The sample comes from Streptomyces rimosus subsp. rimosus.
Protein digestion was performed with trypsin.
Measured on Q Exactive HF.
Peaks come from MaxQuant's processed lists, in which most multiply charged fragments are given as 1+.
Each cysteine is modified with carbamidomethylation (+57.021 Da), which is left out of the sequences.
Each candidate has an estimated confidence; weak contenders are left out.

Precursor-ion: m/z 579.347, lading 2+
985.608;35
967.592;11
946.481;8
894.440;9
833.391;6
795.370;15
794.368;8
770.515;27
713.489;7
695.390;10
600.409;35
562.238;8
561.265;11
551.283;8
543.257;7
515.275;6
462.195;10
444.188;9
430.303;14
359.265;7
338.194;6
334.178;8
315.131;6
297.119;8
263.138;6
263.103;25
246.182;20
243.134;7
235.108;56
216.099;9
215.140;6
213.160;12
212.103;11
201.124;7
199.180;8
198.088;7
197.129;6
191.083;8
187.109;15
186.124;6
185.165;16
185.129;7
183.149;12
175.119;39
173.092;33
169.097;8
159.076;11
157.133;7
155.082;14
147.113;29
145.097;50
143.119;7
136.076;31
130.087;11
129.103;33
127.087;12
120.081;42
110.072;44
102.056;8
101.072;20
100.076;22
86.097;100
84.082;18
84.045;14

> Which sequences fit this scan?
ATGGTGLGLAIVK, 99%

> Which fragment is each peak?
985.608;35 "y11"
967.592;11 "y11-H2O"
946.481;8 "unknown"
894.440;9 "unknown"
833.391;6 "unknown"
795.370;15 "unknown"
794.368;8 "unknown"
770.515;27 "y8"
713.489;7 "y7"
695.390;10 "unknown"
600.409;35 "y6"
562.238;8 "unknown"
561.265;11 "unknown"
551.283;8 "unknown"
543.257;7 "unknown"
515.275;6 "unknown"
462.195;10 "unknown"
444.188;9 "unknown"
430.303;14 "y4"
359.265;7 "y3"
338.194;6 "unknown"
334.178;8 "unknown"
315.131;6 "unknown"
297.119;8 "unknown"
263.138;6 "unknown"
263.103;25 "unknown"
246.182;20 "y2"
243.134;7 "unknown"
235.108;56 "unknown"
216.099;9 "TGG internal"
215.140;6 "unknown"
213.160;12 "unknown"
212.103;11 "b3-H2O"
201.124;7 "unknown"
199.180;8 "unknown"
198.088;7 "TGG-H2O internal"
197.129;6 "unknown"
191.083;8 "unknown"
187.109;15 "unknown"
186.124;6 "unknown"
185.165;16 "unknown"
185.129;7 "unknown"
183.149;12 "unknown"
175.119;39 "unknown"
173.092;33 "b2"
169.097;8 "unknown"
159.076;11 "unknown"
157.133;7 "unknown"
155.082;14 "b2-H2O"
147.113;29 "y1"
145.097;50 "a2"
143.119;7 "unknown"
136.076;31 "unknown"
130.087;11 "y1-NH3"
129.103;33 "y1-H2O"
127.087;12 "unknown"
120.081;42 "unknown"
110.072;44 "unknown"
102.056;8 "unknown"
101.072;20 "unknown"
100.076;22 "unknown"
86.097;100 "immonium L/I"
84.082;18 "immonium K-NH3"
84.045;14 "unknown"

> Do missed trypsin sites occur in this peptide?
None present.

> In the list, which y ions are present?
y1, y2, y3, y4, y6, y7, y8 and y11.

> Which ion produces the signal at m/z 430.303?
For m/z 430.303, the assignment is y4: the last 4 residues (AIVK), charge 1+.

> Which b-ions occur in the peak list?
b2.